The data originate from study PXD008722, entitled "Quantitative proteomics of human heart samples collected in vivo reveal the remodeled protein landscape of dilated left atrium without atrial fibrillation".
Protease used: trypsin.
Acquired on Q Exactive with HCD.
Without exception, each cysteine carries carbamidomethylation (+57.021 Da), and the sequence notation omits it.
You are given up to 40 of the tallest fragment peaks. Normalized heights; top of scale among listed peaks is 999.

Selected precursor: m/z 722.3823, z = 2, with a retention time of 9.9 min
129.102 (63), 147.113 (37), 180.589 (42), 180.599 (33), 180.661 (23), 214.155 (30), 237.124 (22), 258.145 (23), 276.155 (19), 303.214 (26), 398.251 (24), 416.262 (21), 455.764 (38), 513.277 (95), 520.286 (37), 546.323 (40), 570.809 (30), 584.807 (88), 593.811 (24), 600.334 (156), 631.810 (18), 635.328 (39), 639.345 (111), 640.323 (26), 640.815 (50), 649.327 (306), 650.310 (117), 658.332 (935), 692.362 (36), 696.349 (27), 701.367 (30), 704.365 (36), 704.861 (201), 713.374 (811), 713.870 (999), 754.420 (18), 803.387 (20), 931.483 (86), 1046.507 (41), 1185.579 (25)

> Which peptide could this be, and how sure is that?
QIRDIQREEEK (0.99)

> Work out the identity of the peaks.
ion	m/z
y(1)-H2O	129.102
y(1)	147.113
a(2)	214.155
y(2)-H2O	258.145
y(2)	276.155
b(3)	398.251
b(7)²⁺	455.764
b(4)	513.277
b(8)²⁺	520.286
b(9)²⁺	584.807
b(10)-H2O²⁺	640.323
b(10)-NH3²⁺	640.815
b(10)²⁺	649.327
parent-H2O²⁺	713.374
parent-NH3²⁺	713.870
b(6)	754.420
y(7)	931.483
y(8)	1046.507
y(9)-NH3	1185.579

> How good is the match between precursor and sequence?
Computed m/z 722.3812, giving +1.6 ppm error.

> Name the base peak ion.
The ion observed at m/z 713.870 is parent-NH3²⁺. It represents the whole peptide after loss of ammonia.

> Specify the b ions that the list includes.
b3, b4, b6, b7, b8, b9 and b10.

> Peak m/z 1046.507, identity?
The ion at m/z 1046.507 is y(8), corresponding to the last 8 residues (DIQREEEK), charge 1+.